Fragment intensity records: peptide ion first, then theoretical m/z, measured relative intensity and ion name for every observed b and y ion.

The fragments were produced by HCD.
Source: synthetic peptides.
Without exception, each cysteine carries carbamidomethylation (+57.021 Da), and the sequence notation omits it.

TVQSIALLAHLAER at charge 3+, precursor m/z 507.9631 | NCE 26
mz: 175.119, I: 3, ion: y1
mz: 201.123, I: 35, ion: b2
mz: 304.162, I: 1, ion: y2
mz: 313.174, I: 3, ion: y5^2
mz: 329.182, I: 10, ion: b3
mz: 348.693, I: 4, ion: y6^2
mz: 375.199, I: 5, ion: y3
mz: 405.235, I: 9, ion: y7^2
mz: 416.214, I: 2, ion: b4
mz: 461.777, I: 9, ion: y8^2
mz: 488.283, I: 6, ion: y4
mz: 497.296, I: 27, ion: y9^2
mz: 553.838, I: 14, ion: y10^2
mz: 597.354, I: 49, ion: y11^2
mz: 625.342, I: 14, ion: y5
mz: 661.383, I: 100, ion: y12^2
mz: 696.379, I: 19, ion: y6
mz: 710.917, I: 3, ion: y13^2
mz: 809.463, I: 15, ion: y7
mz: 922.547, I: 7, ion: y8
mz: 993.584, I: 9, ion: y9
mz: 1106.668, I: 3, ion: y10

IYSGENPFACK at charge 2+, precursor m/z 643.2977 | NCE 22
mz: 147.113, I: 3, ion: y1
mz: 277.155, I: 41, ion: b2
mz: 307.143, I: 7, ion: y2
mz: 364.187, I: 8, ion: b3
mz: 378.181, I: 5, ion: y3
mz: 505.224, I: 10, ion: y9^2
mz: 550.251, I: 3, ion: b5
mz: 586.756, I: 16, ion: y10^2
mz: 622.302, I: 15, ion: y5
mz: 664.294, I: 4, ion: b6
mz: 736.345, I: 10, ion: y6
mz: 865.387, I: 4, ion: y7
mz: 908.415, I: 1, ion: b8
mz: 922.409, I: 15, ion: y8
mz: 979.452, I: 2, ion: b9
mz: 1009.441, I: 100, ion: y9
mz: 1139.483, I: 1, ion: b10
mz: 1172.504, I: 11, ion: y10

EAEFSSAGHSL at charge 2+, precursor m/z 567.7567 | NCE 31
mz: 110.071, I: 19, ion: immonium H
mz: 132.102, I: 6, ion: y1
mz: 201.087, I: 40, ion: b2
mz: 330.130, I: 27, ion: b3
mz: 356.193, I: 27, ion: y3
mz: 403.196, I: 6, ion: y8^2
mz: 413.214, I: 32, ion: y4
mz: 484.251, I: 29, ion: y5
mz: 571.283, I: 59, ion: y6
mz: 658.315, I: 100, ion: y7
mz: 805.384, I: 62, ion: y8
mz: 934.427, I: 29, ion: y9
mz: 1005.464, I: 6, ion: y10

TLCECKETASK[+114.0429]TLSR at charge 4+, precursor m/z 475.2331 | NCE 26
mz: 175.119, I: 5, ion: y1
mz: 215.139, I: 29, ion: b2
mz: 238.645, I: 3, ion: y4^2
mz: 262.151, I: 19, ion: y2
mz: 359.714, I: 5, ion: y5^2
mz: 375.235, I: 27, ion: y3
mz: 403.230, I: 12, ion: y6^2
mz: 438.749, I: 4, ion: y7^2
mz: 465.573, I: 4, ion: y11^3
mz: 476.283, I: 50, ion: y4
mz: 489.272, I: 4, ion: y8^2
mz: 508.588, I: 4, ion: y12^3
mz: 511.718, I: 4, ion: b8^2
mz: 547.236, I: 2, ion: b9^2
mz: 561.931, I: 100, ion: y13^3
mz: 590.752, I: 2, ion: b10^2
mz: 599.626, I: 18, ion: y14^3
mz: 617.841, I: 2, ion: y10^2
mz: 697.856, I: 11, ion: y11^2
mz: 718.421, I: 5, ion: y5
mz: 762.378, I: 4, ion: y12^2
mz: 805.453, I: 6, ion: y6
mz: 842.393, I: 4, ion: y13^2
mz: 876.490, I: 3, ion: y7

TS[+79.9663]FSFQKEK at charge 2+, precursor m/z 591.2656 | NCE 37
mz: 147.113, I: 32, ion: y1
mz: 269.053, I: 4, ion: b2
mz: 276.155, I: 15, ion: y2
mz: 340.192, I: 3, ion: y5^2
mz: 383.708, I: 5, ion: y6^2
mz: 404.250, I: 36, ion: y3
mz: 457.243, I: 3, ion: y7^2
mz: 532.309, I: 20, ion: y4
mz: 679.377, I: 39, ion: y5
mz: 766.409, I: 100, ion: y6
mz: 913.478, I: 7, ion: y7

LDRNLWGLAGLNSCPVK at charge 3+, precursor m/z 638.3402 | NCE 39
mz: 147.113, I: 32, ion: y1
mz: 229.118, I: 2, ion: b2
mz: 246.181, I: 9, ion: y2
mz: 343.234, I: 88, ion: y3
mz: 385.219, I: 12, ion: b3
mz: 399.716, I: 2, ion: b6^2
mz: 428.227, I: 20, ion: b7^2
mz: 484.769, I: 2, ion: b8^2
mz: 499.262, I: 22, ion: b4
mz: 503.265, I: 23, ion: y4
mz: 520.288, I: 1, ion: b9^2
mz: 548.799, I: 1, ion: b10^2
mz: 590.297, I: 27, ion: y5
mz: 612.346, I: 24, ion: b5
mz: 704.340, I: 50, ion: y6
mz: 798.426, I: 16, ion: b6
mz: 817.424, I: 12, ion: y7
mz: 855.447, I: 100, ion: b7
mz: 874.445, I: 50, ion: y8
mz: 900.465, I: 1, ion: y16^2
mz: 945.482, I: 31, ion: y9
mz: 968.531, I: 19, ion: b8
mz: 1039.568, I: 6, ion: b9
mz: 1058.566, I: 2, ion: y10
mz: 1096.590, I: 20, ion: b10
mz: 1115.588, I: 7, ion: y11

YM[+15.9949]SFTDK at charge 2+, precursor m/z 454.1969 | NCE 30
mz: 147.113, I: 21, ion: y1
mz: 262.140, I: 16, ion: y2
mz: 311.106, I: 10, ion: b2
mz: 363.187, I: 31, ion: y3
mz: 372.665, I: 4, ion: y6^2
mz: 398.138, I: 4, ion: b3
mz: 510.256, I: 10, ion: y4
mz: 597.288, I: 100, ion: y5
mz: 744.323, I: 47, ion: y6

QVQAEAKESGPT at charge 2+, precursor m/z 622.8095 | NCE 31
mz: 217.118, I: 43, ion: y2
mz: 228.134, I: 100, ion: b2
mz: 274.140, I: 8, ion: y3
mz: 356.193, I: 30, ion: b3
mz: 509.246, I: 9, ion: y10^2
mz: 556.273, I: 11, ion: b5
mz: 618.309, I: 21, ion: y6
mz: 689.346, I: 35, ion: y7
mz: 818.389, I: 38, ion: y8
mz: 884.447, I: 8, ion: b8
mz: 889.426, I: 60, ion: y9
mz: 1017.485, I: 68, ion: y10